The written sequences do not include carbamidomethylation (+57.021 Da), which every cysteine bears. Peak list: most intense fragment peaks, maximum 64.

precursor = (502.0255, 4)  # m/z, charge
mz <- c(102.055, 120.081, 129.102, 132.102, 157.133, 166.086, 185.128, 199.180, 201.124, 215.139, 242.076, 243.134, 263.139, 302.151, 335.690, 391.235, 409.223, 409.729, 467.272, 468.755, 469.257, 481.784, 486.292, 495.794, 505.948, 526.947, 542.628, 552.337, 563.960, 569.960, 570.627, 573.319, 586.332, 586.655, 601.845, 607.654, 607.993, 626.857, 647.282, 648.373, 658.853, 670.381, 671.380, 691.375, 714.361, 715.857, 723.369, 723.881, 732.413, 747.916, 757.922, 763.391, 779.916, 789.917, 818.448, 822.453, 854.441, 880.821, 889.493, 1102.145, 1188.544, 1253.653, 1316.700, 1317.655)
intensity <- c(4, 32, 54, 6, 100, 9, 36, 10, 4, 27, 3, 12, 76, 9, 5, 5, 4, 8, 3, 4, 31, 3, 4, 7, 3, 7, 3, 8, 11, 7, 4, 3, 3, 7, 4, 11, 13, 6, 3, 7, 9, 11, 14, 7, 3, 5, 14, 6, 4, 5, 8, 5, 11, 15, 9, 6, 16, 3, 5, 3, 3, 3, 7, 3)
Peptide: AILEDM(+15.99)VRLGKDSGLKPF
Assignment confidence: confident
Molecular formula: C89H149N23O27S
Calculated monoisotopic mass: 2004.0714 Da
Mass error: +0.7 ppm
Share of listed intensity explained: 55%
From protein: Long-chain-fatty-acid--CoA ligase 1 (ACSL1, P33121)
Neutral mass: 2004.073 Da
Stretches of unproven order: A1-I2, M6-K11, S13-L15
Peak assignments:
- 102.06: imm. E
- 120.08: imm. F
- 157.13: a2
- 166.09: y1
- 185.13: b2
- 215.14: int. LE-CO
- 243.13: int. LE
- 263.14: y2
- 391.24: y3
- 526.95: y14+++
- 569.96: y15+++
- 607.65: y16+++
- 607.99: y16+++ isotope
- 648.37: y6
- 714.36: b13-NH3++
- 723.88: y13-NH3++
- 732.41: y13++
- 757.92: y14-CH4SO++
- 763.39: y7
- 789.92: y14++
- 854.44: y15++

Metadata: The biological source of the sample is Homo sapiens. How were the ions fragmented? By HCD.